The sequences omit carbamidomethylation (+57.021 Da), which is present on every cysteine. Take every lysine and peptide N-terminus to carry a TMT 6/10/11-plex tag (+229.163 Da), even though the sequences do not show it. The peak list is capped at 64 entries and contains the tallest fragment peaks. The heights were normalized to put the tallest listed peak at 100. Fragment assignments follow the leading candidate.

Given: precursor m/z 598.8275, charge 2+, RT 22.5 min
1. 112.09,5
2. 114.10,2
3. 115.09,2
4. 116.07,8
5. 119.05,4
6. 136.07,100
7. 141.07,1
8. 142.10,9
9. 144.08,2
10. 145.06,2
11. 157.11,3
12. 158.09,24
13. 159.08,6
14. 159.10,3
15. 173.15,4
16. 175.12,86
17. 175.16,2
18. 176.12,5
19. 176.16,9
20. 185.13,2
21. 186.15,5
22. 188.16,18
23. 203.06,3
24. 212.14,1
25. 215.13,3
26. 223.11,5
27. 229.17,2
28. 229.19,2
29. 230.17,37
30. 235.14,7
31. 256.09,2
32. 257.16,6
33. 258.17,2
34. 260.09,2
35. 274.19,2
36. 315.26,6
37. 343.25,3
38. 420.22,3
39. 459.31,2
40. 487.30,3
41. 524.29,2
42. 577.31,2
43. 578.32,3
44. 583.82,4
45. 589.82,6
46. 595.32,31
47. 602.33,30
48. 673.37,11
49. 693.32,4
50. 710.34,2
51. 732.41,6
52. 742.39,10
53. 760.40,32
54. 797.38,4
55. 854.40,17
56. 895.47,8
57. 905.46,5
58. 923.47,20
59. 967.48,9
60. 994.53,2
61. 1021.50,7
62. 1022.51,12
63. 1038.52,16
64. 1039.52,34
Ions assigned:
- 175.12: y1+
- 274.19: y2+
- 595.32: y5+
- 710.34: y6+
- 797.38: y7+
- 854.40: y8+
- 343.25: b1+
- 487.30: b3+
- 602.33: b4+
- 673.37: b5+
- 760.40: b6+
- 923.47: b7+
- 158.09: y1-NH3+
- 257.16: y2-NH3+
- 420.22: y3-NH3+
- 577.31: y5-H2O+
- 693.32: y6-NH3+
- 742.39: b6-H2O+
- 905.46: b7-H2O+
- 315.26: a1+
- 459.31: a3+
- 732.41: a6+
- 895.47: a7+
- 589.82: p-H2O++
- 141.07: internal AS-H2O
- 159.08: internal AS
- 203.06: internal SD
- 260.09: internal GSD
- 112.09: Imm-R-NH3
- 136.07: Imm-Y
- 230.17: cleaved tag
- 159.10: y1-NH3+ isotope
ID: LGSDASYVR
Probability correct: 99%
Modified residues: only the fixed ones
Formula: C49[13C]4H86N13[15N]O17
Precursor mass error: +0.4 ppm
Observed mass: 1195.640 Da

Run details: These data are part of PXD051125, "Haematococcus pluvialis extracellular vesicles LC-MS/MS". The sample: organism: Haematococcus pluvialis; material: extracellular vesicles from culture medium; treatment: high light (350 µmol/m2/s) and sodium acetate (45 mM) stress; extract: exosome protein extraction kit, tryptic peptides; method: TMT labelling, HPLC fractionation, LC-MS/MS. Digestion: trypsin.